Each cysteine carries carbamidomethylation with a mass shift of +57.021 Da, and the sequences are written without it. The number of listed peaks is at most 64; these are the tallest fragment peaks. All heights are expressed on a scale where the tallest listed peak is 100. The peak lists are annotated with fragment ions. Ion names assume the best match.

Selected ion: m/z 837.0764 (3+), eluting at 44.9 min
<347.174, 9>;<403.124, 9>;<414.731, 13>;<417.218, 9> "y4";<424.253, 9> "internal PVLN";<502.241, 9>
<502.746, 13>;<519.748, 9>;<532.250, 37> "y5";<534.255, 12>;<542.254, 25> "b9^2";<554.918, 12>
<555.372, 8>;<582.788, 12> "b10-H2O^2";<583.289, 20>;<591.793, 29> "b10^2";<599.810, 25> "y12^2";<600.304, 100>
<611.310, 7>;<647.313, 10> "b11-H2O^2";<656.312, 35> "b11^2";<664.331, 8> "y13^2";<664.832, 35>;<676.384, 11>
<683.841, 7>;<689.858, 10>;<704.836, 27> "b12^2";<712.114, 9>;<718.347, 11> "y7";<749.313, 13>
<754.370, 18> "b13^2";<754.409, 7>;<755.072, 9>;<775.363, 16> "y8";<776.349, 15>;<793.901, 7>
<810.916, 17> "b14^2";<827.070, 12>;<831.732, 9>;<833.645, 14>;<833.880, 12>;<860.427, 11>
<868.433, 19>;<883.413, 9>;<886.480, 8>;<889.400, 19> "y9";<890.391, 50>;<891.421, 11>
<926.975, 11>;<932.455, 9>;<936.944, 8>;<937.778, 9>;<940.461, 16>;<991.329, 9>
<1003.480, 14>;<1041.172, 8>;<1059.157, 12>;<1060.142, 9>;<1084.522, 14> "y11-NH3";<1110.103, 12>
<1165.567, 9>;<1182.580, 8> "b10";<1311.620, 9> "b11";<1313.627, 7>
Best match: WTHTLLDDTVEPVLNGSVDANGR [90%]
Modifications: none
Mass error: -6.8 ppm
Bond coverage: 10 of 22
Order not fixed by the main ion series: W1-T9, S17-V18, A20-R23

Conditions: Origin (species): Mycobacterium phage Bxb1. The digesting enzyme was trypsin. Data were collected on timsTOF Pro 2.